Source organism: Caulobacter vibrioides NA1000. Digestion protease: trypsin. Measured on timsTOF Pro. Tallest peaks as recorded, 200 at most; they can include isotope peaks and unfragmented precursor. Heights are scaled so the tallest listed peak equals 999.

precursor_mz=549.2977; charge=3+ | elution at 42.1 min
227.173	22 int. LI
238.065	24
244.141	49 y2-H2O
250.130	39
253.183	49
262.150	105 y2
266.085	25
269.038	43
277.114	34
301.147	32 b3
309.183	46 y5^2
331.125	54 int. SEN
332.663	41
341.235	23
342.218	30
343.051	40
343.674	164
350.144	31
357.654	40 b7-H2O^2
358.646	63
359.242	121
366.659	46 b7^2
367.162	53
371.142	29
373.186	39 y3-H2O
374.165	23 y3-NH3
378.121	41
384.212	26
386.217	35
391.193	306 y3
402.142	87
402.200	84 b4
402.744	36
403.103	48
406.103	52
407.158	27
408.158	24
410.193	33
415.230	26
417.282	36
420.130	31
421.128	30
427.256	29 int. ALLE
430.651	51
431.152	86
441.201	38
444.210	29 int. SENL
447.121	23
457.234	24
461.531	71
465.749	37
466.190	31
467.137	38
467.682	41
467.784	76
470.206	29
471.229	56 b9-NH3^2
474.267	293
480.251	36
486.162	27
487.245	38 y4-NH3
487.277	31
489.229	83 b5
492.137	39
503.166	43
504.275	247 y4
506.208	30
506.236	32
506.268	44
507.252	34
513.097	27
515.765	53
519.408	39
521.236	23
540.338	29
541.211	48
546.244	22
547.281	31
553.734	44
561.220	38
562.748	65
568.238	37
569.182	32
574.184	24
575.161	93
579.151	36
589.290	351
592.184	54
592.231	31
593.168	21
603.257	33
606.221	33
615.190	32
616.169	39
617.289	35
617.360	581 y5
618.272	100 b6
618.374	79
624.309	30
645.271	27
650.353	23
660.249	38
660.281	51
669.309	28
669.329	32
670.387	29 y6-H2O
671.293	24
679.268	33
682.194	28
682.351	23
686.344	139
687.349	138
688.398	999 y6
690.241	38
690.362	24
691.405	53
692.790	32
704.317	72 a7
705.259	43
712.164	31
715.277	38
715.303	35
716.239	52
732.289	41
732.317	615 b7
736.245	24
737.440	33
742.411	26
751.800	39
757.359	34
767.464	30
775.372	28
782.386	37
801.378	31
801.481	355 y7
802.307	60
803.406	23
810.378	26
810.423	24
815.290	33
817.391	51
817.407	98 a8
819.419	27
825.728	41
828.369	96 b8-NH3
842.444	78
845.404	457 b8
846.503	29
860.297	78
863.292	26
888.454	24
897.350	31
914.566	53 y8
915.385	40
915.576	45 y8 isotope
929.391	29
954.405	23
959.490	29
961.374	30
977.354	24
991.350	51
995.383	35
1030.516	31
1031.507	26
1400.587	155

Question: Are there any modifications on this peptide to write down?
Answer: Yes - deamidation on N3.

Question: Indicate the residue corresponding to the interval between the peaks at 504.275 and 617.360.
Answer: Observed difference: 113.085. Matching residue: leucine or isoleucine (L/I). Residue mass: 113.084.

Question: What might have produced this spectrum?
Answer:
1. KGN[+0.9840]TSENLIALLESR [0.90]

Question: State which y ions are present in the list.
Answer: y2, y3, y4, y5, y6, y7 and y8.

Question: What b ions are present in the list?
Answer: b3, b4, b5, b6, b7 and b8.

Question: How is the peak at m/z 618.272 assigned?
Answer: At m/z 618.272: b6, corresponding to the first 6 residues (KGNTSE), charge 1+.

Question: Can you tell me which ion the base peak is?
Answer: The ion at m/z 688.398 is y6, corresponding to the last 6 residues (ALLESR), charge 1+.